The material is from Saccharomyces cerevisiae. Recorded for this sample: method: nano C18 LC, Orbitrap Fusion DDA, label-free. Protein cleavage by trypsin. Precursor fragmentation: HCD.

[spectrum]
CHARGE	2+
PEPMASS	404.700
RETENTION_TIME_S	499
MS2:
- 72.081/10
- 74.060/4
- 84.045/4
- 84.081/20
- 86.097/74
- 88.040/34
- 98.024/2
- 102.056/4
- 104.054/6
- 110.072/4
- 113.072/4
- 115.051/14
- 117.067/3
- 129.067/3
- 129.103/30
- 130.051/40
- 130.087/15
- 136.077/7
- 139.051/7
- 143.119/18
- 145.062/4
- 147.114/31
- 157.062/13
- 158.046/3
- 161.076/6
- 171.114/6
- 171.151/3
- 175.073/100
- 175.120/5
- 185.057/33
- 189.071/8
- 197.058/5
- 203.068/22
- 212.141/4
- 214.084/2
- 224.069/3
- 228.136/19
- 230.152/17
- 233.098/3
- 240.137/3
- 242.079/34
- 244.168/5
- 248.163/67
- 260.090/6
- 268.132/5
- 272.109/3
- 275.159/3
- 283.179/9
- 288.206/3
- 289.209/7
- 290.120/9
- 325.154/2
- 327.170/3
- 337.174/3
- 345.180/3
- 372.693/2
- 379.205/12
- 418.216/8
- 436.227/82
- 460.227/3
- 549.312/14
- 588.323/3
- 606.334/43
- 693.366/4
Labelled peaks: y1 +K 147.114; y2 +T 248.163; y3 +M 379.205; y4 +G 436.227; y5 +I 549.312; y5(2+) 275.159; y6 +G 606.334; y7 +S 693.366; b2 +DS 203.068; b3 +G 260.090; y1-H2O 129.103; y1-NH3 130.087; y2-H2O 230.152; y4-H2O 418.216; y6-H2O 588.323; b2-H2O 185.057; b3-H2O 242.079; a1 88.040; a2 175.073; int. SG-CO 117.067; int. GI-CO 143.119; int. SG 145.062; int. GM-CO 161.076; int. GI 171.114; int. GM 189.071; int. GIG 228.136; int. MT 233.098; int. GMT-H2O 272.109; int. GMT 290.120; T immonium 74.060; K-NH3 immonium 84.081; L/I immonium 86.097; M immonium 104.054
Assignment: DSGIGMTK (confident, 99%)
PTMs: none; Matched intensity: 80%; Cleavages seen: 7 of 7; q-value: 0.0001; Precursor neutral mass: 807.385 Da